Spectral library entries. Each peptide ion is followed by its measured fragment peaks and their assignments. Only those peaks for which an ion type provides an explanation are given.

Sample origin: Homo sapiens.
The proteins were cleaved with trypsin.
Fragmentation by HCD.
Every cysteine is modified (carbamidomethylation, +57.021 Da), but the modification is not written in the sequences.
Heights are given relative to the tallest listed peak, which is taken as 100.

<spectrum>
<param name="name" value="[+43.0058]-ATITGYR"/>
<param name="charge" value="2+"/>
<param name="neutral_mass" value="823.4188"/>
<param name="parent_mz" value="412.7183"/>
<mz>74.061 86.097 87.056 115.051 136.076 175.119 188.103 198.088 216.099 305.172 311.172 346.691 395.204 479.226 496.253 609.337 710.384</mz>
<int>14.8 72.2 17.1 26.3 5.1 15.7 4.5 12.8 21.9 3.5 9.7 8.4 29.6 4.2 100.0 35.2 20.2</int>
<assignment>"Imm-T" "Imm-L/I" "a1" "b1" "Imm-Y" "y1" "a2" "b2-H2O" "b2" "y5(2+)" "b3-H2O" "y6-H2O(2+)" "y3" "y4-NH3" "y4" "y5" "y6"</assignment>
</spectrum>
ID confidence: fairly high

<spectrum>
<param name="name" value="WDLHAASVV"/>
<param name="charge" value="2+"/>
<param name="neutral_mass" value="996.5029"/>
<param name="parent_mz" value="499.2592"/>
<mz>72.082 86.097 110.071 118.087 159.092 217.154 382.180 391.186 552.257 623.293 694.330 763.352 781.363 862.420 880.428</mz>
<int>100.0 29.3 6.0 54.4 16.2 5.2 4.6 2.0 4.1 6.6 10.1 20.9 16.2 9.0 4.6</int>
<assignment>"Imm-V" "Imm-L/I" "Imm-H" "y1" "Imm-W" "y2" "b7-H2O(2+)" "b7(2+)" "b4" "b5" "b6" "b7-H2O" "b7" "b8-H2O" "b8"</assignment>
</spectrum>
ID confidence: high

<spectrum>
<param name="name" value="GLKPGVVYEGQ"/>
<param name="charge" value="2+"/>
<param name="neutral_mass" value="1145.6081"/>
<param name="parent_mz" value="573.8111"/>
<mz>84.045 84.081 86.097 101.071 102.055 130.050 136.076 143.118 147.076 186.087 187.071 204.098 254.149 315.130 333.140 353.219 382.245 496.198 516.280 552.351 651.418 814.479 848.413 943.527 976.511 1000.550</mz>
<int>22.7 25.8 99.6 16.9 28.5 42.2 64.9 27.6 86.4 11.8 49.1 100.0 19.2 18.2 16.0 25.6 10.6 15.9 16.3 19.4 41.3 20.3 40.3 25.4 14.2 14.1</int>
<assignment>"Imm-E-H2O" "Imm-K-NH3" "Imm-L/I" "Imm-Q" "Imm-E" "y1-NH3" "Imm-Y" "a2" "y1" "y2-H2O" "y2-NH3" "y2" "internal PGV" "y3-H2O" "y3" "internal PGVV" "internal KPGV" "y4" "internal PGVVY" "b6" "b7" "b8" "y8" "b9" "y9" "b10"</assignment>
</spectrum>
ID confidence: high

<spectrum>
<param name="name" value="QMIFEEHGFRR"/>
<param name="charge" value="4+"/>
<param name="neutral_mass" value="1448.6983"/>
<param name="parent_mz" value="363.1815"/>
<mz>101.071 102.055 104.053 110.072 112.087 120.081 175.119 224.795 242.096 249.123 268.159 277.119 328.173 336.687 355.179 358.679 358.929 359.845 392.204 401.209 456.725 465.731 502.248 518.284 530.754 535.310 539.265 595.807 631.287</mz>
<int>4.2 17.6 5.6 14.3 7.0 100.0 21.3 6.6 31.7 21.6 16.7 5.5 9.9 49.8 28.5 18.9 17.0 25.5 13.3 54.7 27.8 80.2 11.9 8.0 8.6 4.4 99.9 10.8 5.2</int>
<assignment>"a1" "Imm-E" "Imm-M" "Imm-H" "Imm-R-NH3" "Imm-F" "y1" "y5(3+)" "b2-H2O" "internal FE-CO" "y4(2+)" "internal FE" "y5-NH3(2+)" "y5(2+)" "b3-H2O" "precursor-H2O(4+)" "precursor-NH3(4+)" "y8(3+)" "y6-H2O(2+)" "y6(2+)" "y7-H2O(2+)" "y7(2+)" "b4-H2O" "y4-NH3" "y8-NH3(2+)" "y4" "y8(2+)" "y9(2+)" "b5-H2O"</assignment>
</spectrum>
ID confidence: high

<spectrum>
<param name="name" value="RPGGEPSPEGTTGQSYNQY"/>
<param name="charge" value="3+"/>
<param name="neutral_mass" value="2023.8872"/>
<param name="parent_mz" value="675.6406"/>
<mz>182.082 185.092 199.108 223.107 227.104 243.109 251.103 254.161 278.114 284.125 287.135 292.129 293.113 310.140 341.170 368.201 389.697 407.156 424.183 454.219 482.730 493.205 497.249 524.247 574.774 603.281 653.335 657.257 663.322 667.809 681.332 710.827 719.829 792.364 907.429 964.453 1047.488 1065.499 1166.544 1351.640</mz>
<int>31.3 10.6 8.3 7.0 15.9 18.5 6.7 5.2 7.8 7.3 5.6 22.1 17.7 8.6 5.9 5.0 8.6 12.1 10.7 6.8 7.2 6.0 32.5 13.7 19.3 5.3 11.3 5.2 22.6 5.7 100.0 13.7 9.4 6.5 31.0 19.2 6.2 12.1 6.5 5.2</int>
<assignment>"y1" "internal PS" "internal EP-CO" "internal SY-CO" "internal EP" "internal NQ" "internal SY" "b2" "internal YN" "internal GEP" "internal TGQ" "y2-H2O" "y2-NH3" "y2" "b7(2+)" "b4" "b8(2+)" "y3-NH3" "y3" "b9(2+)" "b10(2+)" "internal QSYN" "b5" "b11-H2O(2+)" "b12-H2O(2+)" "b13-H2O(2+)" "a7" "y5-NH3" "b7-H2O" "b14-NH3(2+)" "b7" "b15-H2O(2+)" "b15(2+)" "b16-H2O(2+)" "b9" "b10" "b11-H2O" "b11" "b12" "b14"</assignment>
</spectrum>
ID confidence: high